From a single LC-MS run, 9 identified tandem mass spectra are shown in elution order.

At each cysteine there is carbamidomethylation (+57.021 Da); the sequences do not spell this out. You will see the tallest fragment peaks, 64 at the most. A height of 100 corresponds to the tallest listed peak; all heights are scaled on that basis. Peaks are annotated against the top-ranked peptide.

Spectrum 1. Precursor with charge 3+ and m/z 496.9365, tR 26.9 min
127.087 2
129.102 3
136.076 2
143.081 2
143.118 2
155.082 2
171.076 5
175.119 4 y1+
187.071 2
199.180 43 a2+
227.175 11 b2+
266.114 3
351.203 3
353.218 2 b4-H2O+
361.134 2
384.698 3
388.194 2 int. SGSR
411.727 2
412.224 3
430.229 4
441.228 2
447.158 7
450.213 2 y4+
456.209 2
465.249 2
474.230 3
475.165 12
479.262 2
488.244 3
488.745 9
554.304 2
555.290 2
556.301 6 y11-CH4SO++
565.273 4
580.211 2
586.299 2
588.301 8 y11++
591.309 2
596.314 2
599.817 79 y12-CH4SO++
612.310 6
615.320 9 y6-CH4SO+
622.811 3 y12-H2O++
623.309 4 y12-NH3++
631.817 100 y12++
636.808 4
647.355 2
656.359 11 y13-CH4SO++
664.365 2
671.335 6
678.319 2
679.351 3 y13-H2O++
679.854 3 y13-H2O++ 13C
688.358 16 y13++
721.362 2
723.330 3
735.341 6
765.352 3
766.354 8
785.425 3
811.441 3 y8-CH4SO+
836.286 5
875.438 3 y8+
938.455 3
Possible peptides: {"LLSGSRPVTQAGM(ox)R": "90%"}
Calculated mass: 1487.7878 Da
Intensity explained: 67%
Backbone bonds with an ion: 6 of 13
Order not fixed by the main ion series: G4-R6, P7-Q10, A11-M13

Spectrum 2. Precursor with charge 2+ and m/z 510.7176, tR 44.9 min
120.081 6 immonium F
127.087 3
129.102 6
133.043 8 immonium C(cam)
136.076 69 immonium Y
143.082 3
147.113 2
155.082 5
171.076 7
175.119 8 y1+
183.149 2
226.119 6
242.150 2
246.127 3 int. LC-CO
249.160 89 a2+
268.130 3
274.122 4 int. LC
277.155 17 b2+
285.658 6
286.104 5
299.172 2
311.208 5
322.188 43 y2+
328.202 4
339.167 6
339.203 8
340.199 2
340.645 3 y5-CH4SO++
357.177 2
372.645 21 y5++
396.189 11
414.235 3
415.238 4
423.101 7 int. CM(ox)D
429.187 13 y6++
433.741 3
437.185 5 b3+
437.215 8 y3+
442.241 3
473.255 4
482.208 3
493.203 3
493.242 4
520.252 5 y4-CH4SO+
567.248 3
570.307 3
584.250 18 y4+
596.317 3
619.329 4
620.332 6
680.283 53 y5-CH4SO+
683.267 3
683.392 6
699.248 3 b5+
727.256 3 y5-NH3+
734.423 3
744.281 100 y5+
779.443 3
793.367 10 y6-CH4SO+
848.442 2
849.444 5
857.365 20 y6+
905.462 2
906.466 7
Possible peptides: {"YLCM(ox)DFR": "99%"}
Calculated mass: 1019.4205 Da
Intensity explained: 75%
Backbone bonds with an ion: 6 of 6
Order not fixed by the main ion series: none

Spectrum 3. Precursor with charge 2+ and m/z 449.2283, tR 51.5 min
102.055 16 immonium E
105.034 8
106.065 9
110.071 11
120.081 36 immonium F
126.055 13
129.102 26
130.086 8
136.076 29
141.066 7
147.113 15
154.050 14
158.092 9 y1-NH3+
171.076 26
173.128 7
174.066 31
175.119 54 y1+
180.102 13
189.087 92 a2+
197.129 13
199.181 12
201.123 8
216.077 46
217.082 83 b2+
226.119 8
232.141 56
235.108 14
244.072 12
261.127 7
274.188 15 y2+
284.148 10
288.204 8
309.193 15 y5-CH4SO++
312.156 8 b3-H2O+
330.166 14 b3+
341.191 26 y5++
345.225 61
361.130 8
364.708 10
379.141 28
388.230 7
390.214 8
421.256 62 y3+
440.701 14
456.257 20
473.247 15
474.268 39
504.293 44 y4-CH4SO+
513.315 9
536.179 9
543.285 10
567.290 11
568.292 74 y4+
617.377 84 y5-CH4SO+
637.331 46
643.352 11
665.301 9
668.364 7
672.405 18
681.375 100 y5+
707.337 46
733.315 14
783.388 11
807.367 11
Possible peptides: {"SELM(ox)FVR": "98%"}
Calculated mass: 896.4426 Da
Intensity explained: 47%
Backbone bonds with an ion: 5 of 6
Order not fixed by the main ion series: S1-E2

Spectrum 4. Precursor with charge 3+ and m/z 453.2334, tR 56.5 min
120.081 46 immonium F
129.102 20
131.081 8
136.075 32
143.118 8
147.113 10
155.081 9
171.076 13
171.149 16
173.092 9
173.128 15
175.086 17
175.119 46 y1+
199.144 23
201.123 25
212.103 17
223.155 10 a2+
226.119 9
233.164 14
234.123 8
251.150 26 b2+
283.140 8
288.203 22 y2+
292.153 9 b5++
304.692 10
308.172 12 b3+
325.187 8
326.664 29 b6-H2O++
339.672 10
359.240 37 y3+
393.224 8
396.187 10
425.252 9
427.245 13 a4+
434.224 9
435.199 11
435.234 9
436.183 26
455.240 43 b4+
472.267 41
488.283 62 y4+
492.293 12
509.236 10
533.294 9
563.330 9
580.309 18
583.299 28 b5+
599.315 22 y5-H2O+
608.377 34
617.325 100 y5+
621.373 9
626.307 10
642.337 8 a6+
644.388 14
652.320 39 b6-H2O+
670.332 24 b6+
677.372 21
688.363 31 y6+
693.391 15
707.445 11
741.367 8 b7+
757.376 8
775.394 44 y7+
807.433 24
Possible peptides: {"HLGFQSAEEALR": "99%"}
Calculated mass: 1356.6786 Da
Intensity explained: 52%
Backbone bonds with an ion: 10 of 11
Order not fixed by the main ion series: H1-L2

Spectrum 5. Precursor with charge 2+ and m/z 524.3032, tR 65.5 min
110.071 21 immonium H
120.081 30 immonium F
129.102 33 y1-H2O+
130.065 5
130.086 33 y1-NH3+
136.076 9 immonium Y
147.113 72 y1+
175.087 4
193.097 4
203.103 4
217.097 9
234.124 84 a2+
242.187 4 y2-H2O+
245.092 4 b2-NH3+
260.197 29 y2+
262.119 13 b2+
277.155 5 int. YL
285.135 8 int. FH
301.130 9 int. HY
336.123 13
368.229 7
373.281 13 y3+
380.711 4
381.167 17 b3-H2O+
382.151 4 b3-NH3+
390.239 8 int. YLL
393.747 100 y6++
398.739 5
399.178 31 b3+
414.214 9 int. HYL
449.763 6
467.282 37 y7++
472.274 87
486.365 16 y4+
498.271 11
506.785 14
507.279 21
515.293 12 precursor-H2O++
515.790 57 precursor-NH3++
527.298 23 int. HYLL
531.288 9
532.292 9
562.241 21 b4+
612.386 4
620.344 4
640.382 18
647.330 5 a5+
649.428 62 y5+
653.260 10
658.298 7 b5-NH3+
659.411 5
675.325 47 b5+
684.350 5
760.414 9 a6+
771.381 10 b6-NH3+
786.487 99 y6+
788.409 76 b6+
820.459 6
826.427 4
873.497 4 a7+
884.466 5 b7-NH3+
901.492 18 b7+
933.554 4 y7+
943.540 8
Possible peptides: {"NFHYLLIK": "99%"}
Calculated mass: 1046.5913 Da
Intensity explained: 79%
Backbone bonds with an ion: 7 of 7
Order not fixed by the main ion series: none

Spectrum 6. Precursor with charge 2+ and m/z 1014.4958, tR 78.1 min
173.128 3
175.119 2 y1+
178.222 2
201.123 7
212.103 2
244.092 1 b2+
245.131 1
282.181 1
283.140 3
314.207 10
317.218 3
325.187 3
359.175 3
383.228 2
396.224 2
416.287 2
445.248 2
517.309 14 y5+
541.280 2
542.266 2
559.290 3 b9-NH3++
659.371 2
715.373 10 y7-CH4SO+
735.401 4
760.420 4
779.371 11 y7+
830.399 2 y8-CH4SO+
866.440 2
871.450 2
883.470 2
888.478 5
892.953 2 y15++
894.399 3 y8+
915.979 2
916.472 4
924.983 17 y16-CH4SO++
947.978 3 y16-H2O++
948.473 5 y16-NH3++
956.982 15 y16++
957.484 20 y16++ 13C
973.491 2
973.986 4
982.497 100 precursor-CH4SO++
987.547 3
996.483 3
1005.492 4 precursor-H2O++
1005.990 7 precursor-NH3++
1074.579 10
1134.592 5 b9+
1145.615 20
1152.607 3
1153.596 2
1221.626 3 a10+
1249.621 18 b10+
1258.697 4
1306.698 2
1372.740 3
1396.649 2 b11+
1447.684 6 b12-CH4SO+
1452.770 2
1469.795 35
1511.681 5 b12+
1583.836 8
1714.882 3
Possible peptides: {"DQPFTILYRDM(ox)DVVSGR": "90%"}
Calculated mass: 2026.9782 Da
Intensity explained: 58%
Backbone bonds with an ion: 7 of 16
Order not fixed by the main ion series: P3-R9, V13-G16

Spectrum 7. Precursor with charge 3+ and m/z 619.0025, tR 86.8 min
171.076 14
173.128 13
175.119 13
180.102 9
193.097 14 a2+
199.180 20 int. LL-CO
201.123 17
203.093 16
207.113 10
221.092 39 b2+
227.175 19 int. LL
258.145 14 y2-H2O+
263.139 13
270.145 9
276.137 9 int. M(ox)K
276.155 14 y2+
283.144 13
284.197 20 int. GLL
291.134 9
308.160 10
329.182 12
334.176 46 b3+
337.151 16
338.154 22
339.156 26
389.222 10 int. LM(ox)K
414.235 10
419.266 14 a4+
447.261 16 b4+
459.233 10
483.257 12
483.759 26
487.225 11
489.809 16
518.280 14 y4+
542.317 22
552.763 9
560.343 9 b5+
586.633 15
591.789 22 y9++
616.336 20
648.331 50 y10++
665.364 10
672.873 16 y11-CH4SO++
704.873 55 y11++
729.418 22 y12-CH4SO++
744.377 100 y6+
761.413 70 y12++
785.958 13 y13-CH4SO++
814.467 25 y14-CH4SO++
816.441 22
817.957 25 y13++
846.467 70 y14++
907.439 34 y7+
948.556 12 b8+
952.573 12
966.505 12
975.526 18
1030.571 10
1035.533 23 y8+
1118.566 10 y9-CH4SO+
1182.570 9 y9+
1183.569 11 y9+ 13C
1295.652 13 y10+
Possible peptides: {"YGLLILM(ox)KYPEIEEK": "99%"}
Calculated mass: 1853.9849 Da
Intensity explained: 65%
Backbone bonds with an ion: 11 of 14
Order not fixed by the main ion series: P10-E11, I12-E13, E14-K15

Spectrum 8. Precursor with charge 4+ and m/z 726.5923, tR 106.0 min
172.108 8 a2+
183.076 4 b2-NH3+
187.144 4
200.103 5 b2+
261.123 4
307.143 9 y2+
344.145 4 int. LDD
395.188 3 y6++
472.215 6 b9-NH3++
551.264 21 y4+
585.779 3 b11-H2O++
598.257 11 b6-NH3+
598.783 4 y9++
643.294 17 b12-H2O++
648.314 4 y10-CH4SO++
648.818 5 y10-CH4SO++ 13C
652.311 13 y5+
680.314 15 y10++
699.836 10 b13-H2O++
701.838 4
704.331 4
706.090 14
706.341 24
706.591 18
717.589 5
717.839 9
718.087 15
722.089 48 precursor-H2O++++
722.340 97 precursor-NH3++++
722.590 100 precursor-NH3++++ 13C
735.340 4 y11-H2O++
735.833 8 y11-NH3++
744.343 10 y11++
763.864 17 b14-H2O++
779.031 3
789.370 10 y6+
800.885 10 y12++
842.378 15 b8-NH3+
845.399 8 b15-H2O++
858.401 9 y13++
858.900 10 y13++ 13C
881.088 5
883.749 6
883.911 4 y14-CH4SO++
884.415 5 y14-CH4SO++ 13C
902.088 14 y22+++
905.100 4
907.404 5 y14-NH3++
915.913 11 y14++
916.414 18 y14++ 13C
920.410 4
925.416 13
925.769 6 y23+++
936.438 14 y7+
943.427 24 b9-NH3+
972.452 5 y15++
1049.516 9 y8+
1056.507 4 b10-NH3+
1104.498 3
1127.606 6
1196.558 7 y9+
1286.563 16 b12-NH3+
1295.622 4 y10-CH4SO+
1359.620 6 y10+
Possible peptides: {"QAGSDRPFTLDDLQYM(ox)IFHTPFCK": "99%"}
Calculated mass: 2902.3418 Da
Intensity explained: 81%
Backbone bonds with an ion: 15 of 23
Order not fixed by the main ion series: G3-T9, P21-F22, C23-K24

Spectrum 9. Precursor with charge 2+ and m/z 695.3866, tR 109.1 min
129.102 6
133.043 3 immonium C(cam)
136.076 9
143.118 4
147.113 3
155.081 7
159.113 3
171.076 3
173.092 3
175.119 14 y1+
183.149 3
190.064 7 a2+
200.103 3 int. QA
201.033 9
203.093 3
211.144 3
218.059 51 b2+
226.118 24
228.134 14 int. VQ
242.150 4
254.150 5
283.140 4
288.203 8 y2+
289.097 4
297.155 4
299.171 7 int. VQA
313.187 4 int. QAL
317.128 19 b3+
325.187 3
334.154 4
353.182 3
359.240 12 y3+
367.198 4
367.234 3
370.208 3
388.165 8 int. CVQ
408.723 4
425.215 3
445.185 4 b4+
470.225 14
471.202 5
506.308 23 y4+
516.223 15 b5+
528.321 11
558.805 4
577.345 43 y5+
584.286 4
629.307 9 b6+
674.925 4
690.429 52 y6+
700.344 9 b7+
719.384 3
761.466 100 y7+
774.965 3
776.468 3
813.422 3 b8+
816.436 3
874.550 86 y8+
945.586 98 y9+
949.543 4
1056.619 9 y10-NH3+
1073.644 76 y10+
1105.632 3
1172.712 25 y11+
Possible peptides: {"GCVQALALAFALR": "99%"}
Calculated mass: 1388.7598 Da
Intensity explained: 79%
Backbone bonds with an ion: 11 of 12
Order not fixed by the main ion series: G1-C2

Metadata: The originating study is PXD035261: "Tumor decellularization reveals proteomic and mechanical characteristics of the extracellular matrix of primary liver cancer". The sample material stems from Homo sapiens. The study characterizes the extracellular matrix of primary liver cancers (hepatocellular carcinoma and cholangiocarcinoma) by decellularizing tumor and adjacent liver tissue and profiling the matrix proteome, alongside mechanical testing. Tumor and adjacent non-tumor matrix scaffolds from patients were analyzed by label-free proteomics, some with repeat injections. The digest was prepared with trypsin. Fragmentation by HCD; spectra measured on Orbitrap Fusion Lumos.